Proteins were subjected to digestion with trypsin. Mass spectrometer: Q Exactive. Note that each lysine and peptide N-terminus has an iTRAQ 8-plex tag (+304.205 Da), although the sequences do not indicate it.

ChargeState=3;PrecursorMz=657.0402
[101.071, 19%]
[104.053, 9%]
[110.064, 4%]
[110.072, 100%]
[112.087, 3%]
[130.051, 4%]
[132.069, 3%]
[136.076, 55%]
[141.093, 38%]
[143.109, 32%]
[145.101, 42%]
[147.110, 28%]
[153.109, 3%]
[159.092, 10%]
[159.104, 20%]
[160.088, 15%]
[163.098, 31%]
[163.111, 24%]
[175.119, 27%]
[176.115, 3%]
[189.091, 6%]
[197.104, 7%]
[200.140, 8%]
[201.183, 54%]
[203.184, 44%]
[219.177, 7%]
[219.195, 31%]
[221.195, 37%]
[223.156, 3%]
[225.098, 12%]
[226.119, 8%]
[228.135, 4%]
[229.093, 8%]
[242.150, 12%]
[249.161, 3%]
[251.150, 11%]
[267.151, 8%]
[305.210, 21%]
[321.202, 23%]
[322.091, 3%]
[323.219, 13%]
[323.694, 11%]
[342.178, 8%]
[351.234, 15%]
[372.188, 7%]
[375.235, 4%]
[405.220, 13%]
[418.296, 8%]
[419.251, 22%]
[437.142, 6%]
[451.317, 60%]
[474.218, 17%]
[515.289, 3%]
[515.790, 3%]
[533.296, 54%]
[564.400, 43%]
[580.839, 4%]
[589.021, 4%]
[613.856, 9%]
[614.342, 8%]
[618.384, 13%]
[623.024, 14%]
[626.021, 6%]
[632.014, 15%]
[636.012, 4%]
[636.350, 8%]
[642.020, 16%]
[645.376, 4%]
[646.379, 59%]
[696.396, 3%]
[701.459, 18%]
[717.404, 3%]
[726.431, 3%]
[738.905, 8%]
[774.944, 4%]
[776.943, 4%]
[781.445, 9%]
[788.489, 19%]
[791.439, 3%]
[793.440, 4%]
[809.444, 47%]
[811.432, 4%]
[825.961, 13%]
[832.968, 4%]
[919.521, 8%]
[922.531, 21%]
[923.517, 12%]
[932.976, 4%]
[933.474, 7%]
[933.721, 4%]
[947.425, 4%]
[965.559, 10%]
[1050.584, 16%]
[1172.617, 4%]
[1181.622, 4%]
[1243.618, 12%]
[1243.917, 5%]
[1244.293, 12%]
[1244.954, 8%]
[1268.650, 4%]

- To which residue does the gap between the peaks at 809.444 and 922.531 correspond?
  The gap is 113.087, which matches leucine or isoleucine (L/I), residue mass 113.084.

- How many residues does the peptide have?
  11 residues long.

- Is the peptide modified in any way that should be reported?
  No reportable modification.

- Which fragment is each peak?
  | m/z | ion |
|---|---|
| 110.07 | imm(H) |
| 451.32 | y1 |
| 646.38 | b3 |
| 136.08 | imm(Y) |
| 533.30 | b2 |
| 809.44 | b4 |
| 564.40 | y2 |
| 419.25 | b1 |
| 922.53 | b5 |
| 305.21 | whole tag |
| 101.07 | imm(Q) |
| 788.49 | y4 |
| 701.46 | y3 |
| 1050.58 | b6 |
| 351.23 | y3 2+ |
| 618.38 | a3 |
| 781.45 | a4 |
| 104.05 | imm(M) |
| 919.52 | y5 |
| 1268.65 | b8 |
| 1181.62 | b7 |
| 580.84 | y7 2+ |
| 515.29 | b2-H2O |
| 791.44 | b4-H2O |

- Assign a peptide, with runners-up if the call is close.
  NNLYLQMSHLK - near certain, 99%

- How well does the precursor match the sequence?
  With a calculated m/z of 657.0432, the error comes to -4.5 ppm.

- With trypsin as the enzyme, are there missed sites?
  No missed cleavages.

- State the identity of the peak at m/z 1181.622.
  Ion: b7. m/z: 1181.622. Corresponds to the first 7 residues (NNLYLQM), charge 1+.

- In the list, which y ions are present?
  y1, y2, y3, y4, y5 and y7.